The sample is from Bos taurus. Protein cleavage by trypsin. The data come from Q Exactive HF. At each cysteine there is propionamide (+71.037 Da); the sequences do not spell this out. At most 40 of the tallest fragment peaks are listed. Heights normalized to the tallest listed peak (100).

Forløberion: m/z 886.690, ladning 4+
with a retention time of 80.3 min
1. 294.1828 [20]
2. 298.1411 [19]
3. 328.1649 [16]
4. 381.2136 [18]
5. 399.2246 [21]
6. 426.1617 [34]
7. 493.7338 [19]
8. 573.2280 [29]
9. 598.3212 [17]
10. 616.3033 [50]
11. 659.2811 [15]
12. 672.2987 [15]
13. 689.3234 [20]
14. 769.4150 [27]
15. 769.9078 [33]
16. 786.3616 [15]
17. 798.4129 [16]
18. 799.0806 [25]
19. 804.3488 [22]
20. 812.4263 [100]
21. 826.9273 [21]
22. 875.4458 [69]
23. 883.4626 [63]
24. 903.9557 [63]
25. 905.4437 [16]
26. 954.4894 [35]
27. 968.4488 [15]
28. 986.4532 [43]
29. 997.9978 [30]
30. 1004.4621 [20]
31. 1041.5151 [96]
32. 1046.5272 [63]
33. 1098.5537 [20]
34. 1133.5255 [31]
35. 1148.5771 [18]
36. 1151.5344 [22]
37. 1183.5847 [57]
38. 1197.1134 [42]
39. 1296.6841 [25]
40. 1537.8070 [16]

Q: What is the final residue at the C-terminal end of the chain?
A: Arginine, symbol R.

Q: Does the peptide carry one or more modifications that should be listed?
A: Yes; deamidation on N19.

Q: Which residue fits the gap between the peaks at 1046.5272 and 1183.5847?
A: It works out to 137.0575, which fits histidine (H) (residue mass 137.0589).

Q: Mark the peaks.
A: y5 = 616.3033; y7 +PV = 812.4263; y8 +A = 883.4626; y9 +Y = 1046.5272; y10 +H = 1183.5847; y11 +I = 1296.6841; y14 +GAI = 1537.8070; y14^2 = 769.4150; y15^2 +N[Deamidated] = 826.9273; y16^2 +P = 875.4458; y17^2 +G = 903.9557; y18^2 +T = 954.4894; y19^2 +S = 997.9978; y20^2 +S = 1041.5151; y22^2 +TI = 1148.5771; y23^2 +P = 1197.1134; y23^3 = 798.4129; b3 +QQA = 328.1649; b6 +DFV = 689.3234; b7 +D = 804.3488; b9 +LS = 1004.4621; b10 +F = 1151.5344; b4-NH3 = 426.1617; b5-NH3 = 573.2280; b6-NH3 = 672.2987; b9-H2O = 986.4532; b10-H2O = 1133.5255; int. PVP = 294.1828; int. PTIS = 399.2246

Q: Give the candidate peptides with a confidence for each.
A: QQADFVDLSFPTISSTGPN[Deamidated]GAIIHYAPVPETNR
Assignment confidence: 98%

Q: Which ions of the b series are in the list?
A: b3, b6, b7, b9 and b10.